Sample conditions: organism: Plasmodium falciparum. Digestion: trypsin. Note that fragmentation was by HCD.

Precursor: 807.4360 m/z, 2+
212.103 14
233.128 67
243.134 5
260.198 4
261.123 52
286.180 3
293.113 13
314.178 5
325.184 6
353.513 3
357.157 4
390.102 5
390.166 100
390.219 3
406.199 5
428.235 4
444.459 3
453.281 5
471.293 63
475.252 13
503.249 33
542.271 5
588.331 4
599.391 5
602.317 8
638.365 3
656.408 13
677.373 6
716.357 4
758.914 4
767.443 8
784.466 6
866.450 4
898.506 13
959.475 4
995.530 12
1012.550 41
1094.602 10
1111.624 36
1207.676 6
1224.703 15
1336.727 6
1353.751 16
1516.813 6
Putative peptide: PYEIVNNQGKPNIK, probability 99%
Precursor error: +0.1 ppm; Share of listed intensity explained: 92%; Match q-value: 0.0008
Peaks accounted for: 212.103 int PN | 233.128 a2 | 243.134 int EI | 260.198 y2 | 261.123 b2 | 293.113 int YE | 325.184 int PNI | 390.166 b3 | 406.199 int YEI | 453.281 y4-H2O | 471.293 y4 | 475.252 a4 | 503.249 b4 | 599.391 y5 | 602.317 b5 | 656.408 y6 | 677.373 y12^2 | 716.357 b6 | 758.914 y13^2 | 767.443 y7-NH3 | 784.466 y7 | 898.506 y8 | 995.530 y9-NH3 | 1012.550 y9 | 1094.602 y10-NH3 | 1111.624 y10 | 1207.676 y11-NH3 | 1224.703 y11 | 1336.727 y12-NH3 | 1353.751 y12 | 1516.813 y13